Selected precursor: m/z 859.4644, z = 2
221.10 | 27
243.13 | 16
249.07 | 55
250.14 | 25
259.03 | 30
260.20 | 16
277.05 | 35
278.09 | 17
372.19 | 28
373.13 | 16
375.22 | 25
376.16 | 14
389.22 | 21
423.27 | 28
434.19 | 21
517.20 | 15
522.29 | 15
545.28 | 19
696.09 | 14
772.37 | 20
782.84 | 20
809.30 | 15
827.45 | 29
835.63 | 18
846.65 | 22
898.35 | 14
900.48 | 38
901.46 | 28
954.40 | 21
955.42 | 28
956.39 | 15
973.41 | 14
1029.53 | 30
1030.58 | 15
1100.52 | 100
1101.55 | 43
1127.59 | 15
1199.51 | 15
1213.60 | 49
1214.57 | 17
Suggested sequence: TFANALAEQNIAVSIR (secure)
Modified residues: none
Error: -1.0 ppm
Share of listed intensity explained: 49%
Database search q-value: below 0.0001
Source protein: Probable dual-specificity RNA methyltransferase RlmN (rlmN, Q110I1)
Protein's organism: Trichodesmium erythraeum
Measured neutral mass: 1716.914 Da
Labelled peaks:
- a2+, 221.10
- b2+, 249.07
- y3+, 375.22
- b4+, 434.19
- y5+, 545.28
- y7+, 772.37
- y8+, 900.48
- y8+ isotope, 901.46
- y9+, 1029.53
- y9+ isotope, 1030.58
- y10+, 1100.52
- y10+ isotope, 1101.55
- y11+, 1213.60
- y11+ isotope, 1214.57

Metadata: The sample analysed here came from Trichodesmium erythraeum IMS101. Sample conditions: strain: IMS101. Cleavage enzyme: trypsin. Source instrument: Orbitrap Fusion. Fragments were measured at unit resolution, so match them within 0.5 m/z.